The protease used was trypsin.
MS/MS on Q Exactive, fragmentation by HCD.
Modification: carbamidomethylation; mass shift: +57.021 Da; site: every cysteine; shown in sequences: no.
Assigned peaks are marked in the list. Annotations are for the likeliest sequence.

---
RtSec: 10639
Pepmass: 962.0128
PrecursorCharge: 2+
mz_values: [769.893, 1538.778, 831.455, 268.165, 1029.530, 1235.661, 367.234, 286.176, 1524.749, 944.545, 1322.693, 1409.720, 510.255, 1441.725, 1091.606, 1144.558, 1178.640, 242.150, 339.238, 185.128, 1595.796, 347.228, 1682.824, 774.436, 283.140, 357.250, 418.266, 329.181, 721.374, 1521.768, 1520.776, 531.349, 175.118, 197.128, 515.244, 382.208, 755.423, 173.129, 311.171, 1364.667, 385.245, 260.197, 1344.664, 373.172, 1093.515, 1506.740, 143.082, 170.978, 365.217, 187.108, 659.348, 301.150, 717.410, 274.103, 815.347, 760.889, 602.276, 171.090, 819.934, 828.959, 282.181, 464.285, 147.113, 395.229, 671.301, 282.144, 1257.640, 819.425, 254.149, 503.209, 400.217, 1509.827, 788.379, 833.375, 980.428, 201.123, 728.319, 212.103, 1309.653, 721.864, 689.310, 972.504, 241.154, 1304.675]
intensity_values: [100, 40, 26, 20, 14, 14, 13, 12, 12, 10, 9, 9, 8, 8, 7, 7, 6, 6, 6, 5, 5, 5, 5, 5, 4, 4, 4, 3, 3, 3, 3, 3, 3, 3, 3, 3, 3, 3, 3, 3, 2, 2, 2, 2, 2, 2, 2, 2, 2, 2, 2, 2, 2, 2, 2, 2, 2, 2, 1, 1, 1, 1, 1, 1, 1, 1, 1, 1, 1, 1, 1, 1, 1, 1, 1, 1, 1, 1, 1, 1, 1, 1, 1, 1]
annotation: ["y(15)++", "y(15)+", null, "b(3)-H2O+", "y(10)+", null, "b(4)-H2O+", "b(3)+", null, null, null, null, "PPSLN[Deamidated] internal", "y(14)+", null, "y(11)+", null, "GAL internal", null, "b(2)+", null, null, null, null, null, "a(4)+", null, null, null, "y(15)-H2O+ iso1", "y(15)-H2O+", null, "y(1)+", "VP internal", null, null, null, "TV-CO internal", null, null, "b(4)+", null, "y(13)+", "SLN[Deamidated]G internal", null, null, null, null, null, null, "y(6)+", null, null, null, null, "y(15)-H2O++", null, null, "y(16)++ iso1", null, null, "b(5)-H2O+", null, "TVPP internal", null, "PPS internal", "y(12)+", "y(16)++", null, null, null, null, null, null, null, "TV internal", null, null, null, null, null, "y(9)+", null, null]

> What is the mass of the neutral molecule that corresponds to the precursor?
Subtract 1.00728 from the m/z and multiply the result by 2: 1922.011 Da.

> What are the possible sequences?
IATVPPSLN[Deamidated]GALEALNADR
Confidence: very strong, 99%

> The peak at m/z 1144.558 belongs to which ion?
For m/z 1144.558, the assignment is y(11)+: the last 11 residues (NGALEALNADR), charge 1+.